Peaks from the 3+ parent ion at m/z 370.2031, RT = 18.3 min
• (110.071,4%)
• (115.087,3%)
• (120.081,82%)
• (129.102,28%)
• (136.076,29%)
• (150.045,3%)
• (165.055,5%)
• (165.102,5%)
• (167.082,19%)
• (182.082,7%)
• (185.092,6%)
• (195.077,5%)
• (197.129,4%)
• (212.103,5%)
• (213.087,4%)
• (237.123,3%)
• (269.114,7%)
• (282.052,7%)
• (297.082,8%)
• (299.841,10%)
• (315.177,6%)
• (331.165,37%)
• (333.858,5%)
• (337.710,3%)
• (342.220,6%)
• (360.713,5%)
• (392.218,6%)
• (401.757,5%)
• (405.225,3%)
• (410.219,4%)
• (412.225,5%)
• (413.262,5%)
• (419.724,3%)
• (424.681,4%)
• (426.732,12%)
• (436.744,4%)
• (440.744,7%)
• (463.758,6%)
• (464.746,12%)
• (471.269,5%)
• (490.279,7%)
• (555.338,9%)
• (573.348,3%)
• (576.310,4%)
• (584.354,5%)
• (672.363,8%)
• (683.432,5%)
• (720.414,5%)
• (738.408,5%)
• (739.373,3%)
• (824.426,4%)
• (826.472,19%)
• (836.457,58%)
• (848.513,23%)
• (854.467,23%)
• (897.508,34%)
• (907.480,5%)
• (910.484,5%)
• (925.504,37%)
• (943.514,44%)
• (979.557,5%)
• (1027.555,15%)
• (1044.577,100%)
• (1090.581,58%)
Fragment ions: 120.081 is immonium F | 943.514 is b8 | 925.504 is b8-H2O | 854.467 is b7-H2O | 848.513 is y7 | 490.279 is y8 2+ | 392.218 is b6-H2O 2+ | 979.557 is y8 | 413.262 is KQR internal | 720.414 is y6 | 360.713 is y6 2+ | 436.744 is b7 2+ | 237.123 is y2
Match: EMKQRKAAF
Certainty: 99%
Could also be: nothing close
PTMs: none; Monoisotopic mass: 1107.5859 Da; Error: +1.4 ppm; Intensity explained: 28%; Cleavages seen: 5 of 8; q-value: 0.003; Protein match: EF-hand domain-containing protein D2 (EFHD2, Q96C19); Neutral mass: 1107.587 Da; Residues the ladder does not order: Q4-A7

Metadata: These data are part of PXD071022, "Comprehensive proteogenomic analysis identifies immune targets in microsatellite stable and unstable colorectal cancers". Organism of origin: Homo sapiens. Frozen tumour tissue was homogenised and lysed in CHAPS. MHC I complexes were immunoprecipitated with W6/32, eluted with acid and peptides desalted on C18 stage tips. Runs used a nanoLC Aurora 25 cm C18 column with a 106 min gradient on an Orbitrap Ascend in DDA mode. Experimental condition: material: primary tumor tissue (colon); clinical group: colorectal signet ring cell carcinoma; extract: HLA class I peptides (W6/32 immunoprecipitation). The workflow contained no protease digestion step. Which instrument? Orbitrap Ascend.